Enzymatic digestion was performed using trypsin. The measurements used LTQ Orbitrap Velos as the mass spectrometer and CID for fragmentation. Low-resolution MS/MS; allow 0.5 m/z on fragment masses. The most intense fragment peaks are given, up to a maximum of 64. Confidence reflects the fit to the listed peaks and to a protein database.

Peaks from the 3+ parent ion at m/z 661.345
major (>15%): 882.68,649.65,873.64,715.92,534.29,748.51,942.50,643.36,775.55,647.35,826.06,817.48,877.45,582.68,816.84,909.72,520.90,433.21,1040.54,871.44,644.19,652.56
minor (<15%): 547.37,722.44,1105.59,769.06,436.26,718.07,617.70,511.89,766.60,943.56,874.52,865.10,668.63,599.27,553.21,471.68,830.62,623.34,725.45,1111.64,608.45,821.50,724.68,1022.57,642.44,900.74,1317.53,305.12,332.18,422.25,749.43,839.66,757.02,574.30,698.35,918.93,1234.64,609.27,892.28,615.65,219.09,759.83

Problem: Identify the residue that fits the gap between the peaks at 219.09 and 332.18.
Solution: For a gap of 113.09, the match is leucine or isoleucine (L/I), with residue mass 113.08.

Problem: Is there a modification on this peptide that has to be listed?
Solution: No, none to report.

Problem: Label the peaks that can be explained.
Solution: 305.12 -> y3 +SAK, 433.21 -> y4 +Q, 534.29 -> y5 +T, 647.35 -> y6 +I, 748.51 -> y7 +T, 877.45 -> y8 +E, 1040.54 -> y9 +Y, 520.90 -> y9^2, 1111.64 -> y10 +A, 769.06 -> y14^2, 826.06 -> y15^2 +N, 882.68 -> y16^2 +I, 219.09 -> b2 +AF, 332.18 -> b3 +I, 871.44 -> b8, 436.26 -> b8^2, 942.50 -> b9 +A, 471.68 -> b9^2, 1105.59 -> b10 +Y, 553.21 -> b10^2, 1234.64 -> b11 +E, 617.70 -> b11^2, 668.63 -> b12^2 +T, 775.55 -> b14^2 +IT, 839.66 -> b15^2 +Q, 918.93 -> b17^2 +SA, 511.89 -> y9-H2O^2, 652.56 -> y12-H2O^2, 759.83 -> y14-H2O^2, 643.36 -> b6-H2O, 715.92 -> b13-H2O^2, 766.60 -> b14-H2O^2, 830.62 -> b15-H2O^2, 547.37 -> b5 or y10-H2O^2, 873.64 -> y16-H2O^2 or b16-H2O^2, 644.19 -> b6-H2O+i, 749.43 -> y7+i, 943.56 -> b9+i

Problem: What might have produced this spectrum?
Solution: AFINTNPLAYETITQSAK
Match confidence: 99%

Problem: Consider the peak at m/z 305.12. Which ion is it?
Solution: m/z 305.12 is labelled y3, which refers to the last 3 residues (SAK), charge 1+.

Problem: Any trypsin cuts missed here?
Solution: Count: 0.

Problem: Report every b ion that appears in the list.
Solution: b2, b3, b8, b9, b10, b11, b12, b14, b15 and b17.

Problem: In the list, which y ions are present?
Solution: y3, y4, y5, y6, y7, y8, y9, y10, y14, y15 and y16.